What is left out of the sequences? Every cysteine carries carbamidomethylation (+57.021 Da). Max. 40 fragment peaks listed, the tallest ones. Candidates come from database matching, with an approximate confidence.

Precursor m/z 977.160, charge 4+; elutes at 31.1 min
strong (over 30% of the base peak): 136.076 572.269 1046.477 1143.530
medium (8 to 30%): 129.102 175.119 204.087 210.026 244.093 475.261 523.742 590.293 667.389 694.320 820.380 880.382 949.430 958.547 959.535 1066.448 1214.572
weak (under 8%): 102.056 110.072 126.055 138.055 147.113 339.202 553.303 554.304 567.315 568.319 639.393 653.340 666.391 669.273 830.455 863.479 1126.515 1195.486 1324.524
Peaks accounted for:
175.119: y1+
475.261: y4+
590.293: y5+
820.380: y7+
949.430: y8+
1046.477: y9+
523.742: y9++
1143.530: y10+
572.269: y10++
1214.572: y11+
244.093: b3+
694.320: b7+
880.382: b9+
1066.448: b11+
1195.486: b12+
1324.524: b13+
1126.515: y10-NH3+
669.273: internal PPETED
102.056: Imm-E
110.072: Imm-H
136.076: Imm-Y
Best match: DAGLAHEGEGEEETENNDSETAENYAPPETEDVSNR (prob. 90%)
Modified residues: none | Monoisotopic mass: 3904.5903 Da | Explained intensity: 74% | Bond coverage: 14 of 35 | Protein match: Sperm acrosome membrane-associated protein 1 (SPACA1, Q9HBV2) | Protein positions: 38-73 | Organism: Homo sapiens | Observed mass: 3904.611 Da | Stretches of unproven order: D1-G3, L4-E7, G8-E9, G10-E11, T14-Y25, T30-E31, V33-N35

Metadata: Sample organism: Homo sapiens. Part of the Human Proteome Project chromosome-centric effort to find missing proteins in ejaculated human spermatozoa. Sperm proteins were fractionated and analysed by shotgun LC-MS/MS, with candidate missing proteins validated by targeted LC-SRM and antibody-based methods. The sample: material: ejaculated spermatozoa. MS/MS fragmentation: HCD.